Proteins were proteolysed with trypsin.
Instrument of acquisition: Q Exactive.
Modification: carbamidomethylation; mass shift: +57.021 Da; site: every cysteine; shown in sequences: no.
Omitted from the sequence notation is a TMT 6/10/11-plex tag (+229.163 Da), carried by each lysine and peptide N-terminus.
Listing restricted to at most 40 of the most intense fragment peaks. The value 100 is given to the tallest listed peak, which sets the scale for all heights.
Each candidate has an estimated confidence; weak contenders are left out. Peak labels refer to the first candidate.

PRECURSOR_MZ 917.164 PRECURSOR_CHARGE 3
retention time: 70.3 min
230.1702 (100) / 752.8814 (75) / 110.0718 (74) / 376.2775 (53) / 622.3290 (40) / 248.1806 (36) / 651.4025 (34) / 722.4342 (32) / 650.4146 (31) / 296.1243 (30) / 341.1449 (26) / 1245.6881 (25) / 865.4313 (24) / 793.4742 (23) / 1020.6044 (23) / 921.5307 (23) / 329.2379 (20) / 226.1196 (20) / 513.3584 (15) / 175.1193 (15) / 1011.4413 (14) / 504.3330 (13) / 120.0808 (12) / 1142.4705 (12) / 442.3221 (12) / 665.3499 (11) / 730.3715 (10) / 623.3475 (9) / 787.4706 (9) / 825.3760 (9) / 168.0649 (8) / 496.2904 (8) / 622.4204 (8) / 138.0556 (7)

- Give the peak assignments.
  y1 376.2775; y2 504.3330; y3 651.4025; y4 722.4342; y5 793.4742; y6 921.5307; y7 1020.6044; b1 329.2379; b2 442.3221; b3 513.3584; b4 650.4146; b5 787.4706; b7++ 496.2904; b9++ 622.3290; b11++ 752.8814; b13++ 865.4313; a4 622.4204; PQ internal 226.1196; immonium H 110.0718; immonium F 120.0808; tag ion 230.1702

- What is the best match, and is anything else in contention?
  VLAHHFGHDFNPQVQAAFQK [very high, 99%]

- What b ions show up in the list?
  b1, b2, b3, b4, b5, b7, b9, b11 and b13.

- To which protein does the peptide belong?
  Hemoglobin subunit beta-A/B (HBB, P07412), residues 113 to 132 (not unique: other genes encoding it, 1).

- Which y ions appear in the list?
  y1, y2, y3, y4, y5, y6 and y7.